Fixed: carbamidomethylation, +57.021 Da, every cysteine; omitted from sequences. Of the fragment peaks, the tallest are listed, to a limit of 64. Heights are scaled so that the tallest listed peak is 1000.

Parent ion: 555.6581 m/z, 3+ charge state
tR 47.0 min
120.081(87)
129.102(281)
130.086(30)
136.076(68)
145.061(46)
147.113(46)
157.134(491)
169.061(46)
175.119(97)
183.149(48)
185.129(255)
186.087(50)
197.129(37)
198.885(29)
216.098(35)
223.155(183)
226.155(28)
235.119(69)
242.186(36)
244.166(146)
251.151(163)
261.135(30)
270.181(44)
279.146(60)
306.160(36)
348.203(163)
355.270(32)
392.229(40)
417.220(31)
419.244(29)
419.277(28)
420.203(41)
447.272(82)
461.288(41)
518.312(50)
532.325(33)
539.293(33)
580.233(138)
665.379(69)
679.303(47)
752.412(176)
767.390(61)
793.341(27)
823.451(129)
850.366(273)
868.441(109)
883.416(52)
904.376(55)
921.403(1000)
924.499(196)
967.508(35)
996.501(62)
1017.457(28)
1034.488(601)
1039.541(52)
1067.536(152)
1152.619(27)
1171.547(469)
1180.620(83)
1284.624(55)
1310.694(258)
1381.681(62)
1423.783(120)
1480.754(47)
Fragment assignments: y1 +K = 147.113, y2 +P = 244.166, y11 = 1310.694, y12 +L = 1423.783, b2 +LK = 242.186, b3 +L = 355.270, y1-18 = 129.102, y1-17 = 130.086, y2-18 = 226.155
Proposed sequence: LKLPEEIREEIAPK
ID confidence: very likely
PTMs: none | Formula: C75H129N19O23 | Theoretical neutral mass: 1663.9509 Da | Precursor mass error: +1.0 ppm | Share of listed intensity explained: 13% | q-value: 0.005 | From protein: ATP-dependent protease ATPase subunit HslU (hslU, A0A0B7GV17) | Location: 56-69 | Stretches of unproven order: L1-K2, P4-A12
Another precursor seems to contribute: AIVPIHIAGNVCNMR, 3+, precursor 555.63. Ions: y1 = 175.119, b2 = 185.129, y2 = 306.160, y3 = 420.203, y4 = 580.233, y5 = 679.303, y6 = 793.341, y7 = 850.366, y8 = 921.403, y9 = 1034.488, y10 = 1171.547, y11 = 1284.624, y12 = 1381.681, y13 = 1480.754

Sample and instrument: Recorded for this sample: organism: Treponema phagedenis; material: cell pellet. The enzyme used for digestion was trypsin. The peptides were measured on Q Exactive.